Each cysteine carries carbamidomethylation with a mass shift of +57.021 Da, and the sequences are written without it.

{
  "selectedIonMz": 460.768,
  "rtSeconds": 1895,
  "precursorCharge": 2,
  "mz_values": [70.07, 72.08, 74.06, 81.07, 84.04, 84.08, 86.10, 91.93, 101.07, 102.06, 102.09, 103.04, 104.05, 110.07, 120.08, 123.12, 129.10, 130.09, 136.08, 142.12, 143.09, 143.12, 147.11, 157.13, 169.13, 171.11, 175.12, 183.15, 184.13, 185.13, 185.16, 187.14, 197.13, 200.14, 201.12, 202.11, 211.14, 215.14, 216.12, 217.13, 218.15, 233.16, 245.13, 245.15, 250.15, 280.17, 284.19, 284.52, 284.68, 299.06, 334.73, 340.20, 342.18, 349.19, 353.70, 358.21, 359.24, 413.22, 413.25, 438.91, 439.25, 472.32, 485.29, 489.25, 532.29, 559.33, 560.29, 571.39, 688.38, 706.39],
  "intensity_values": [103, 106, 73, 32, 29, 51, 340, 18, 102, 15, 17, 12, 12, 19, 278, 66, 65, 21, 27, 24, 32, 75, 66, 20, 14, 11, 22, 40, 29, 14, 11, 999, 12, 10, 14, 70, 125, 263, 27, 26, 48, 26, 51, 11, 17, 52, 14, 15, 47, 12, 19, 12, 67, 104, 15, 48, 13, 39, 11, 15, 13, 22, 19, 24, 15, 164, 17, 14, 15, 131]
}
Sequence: TLFPLMAK
Est. probability: 99%
Chemical formula: C44H73N9O10S; Monoisotopic mass: 919.5201 Da; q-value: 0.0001; Measured neutral mass: 919.521 Da
Labelled peaks:
187.14: a2
86.10: immonium L/I
120.08: immonium F
215.14: b2
559.33: y5
706.39: y6
211.14: internal-PL
349.19: y3
70.07: immonium P
74.06: a1
342.18: internal-PLM
147.11: y1
129.10: y1-H2O
280.17: y5++
84.08: immonium K-NH3
245.13: internal-FP
358.21: internal-LFP
218.15: y2
183.15: internal-PL-CO
413.22: internal-PLMA
217.13: internal-FP-CO
489.25: internal-FPLM
130.09: y1-NH3
353.70: y6++
201.12: y2-NH3
104.05: immonium M
197.13: b2-H2O
200.14: y2-H2O

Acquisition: Peptides were generated by digestion with trypsin. For these measurements the instrument was Q Exactive and fragmentation was done by HCD.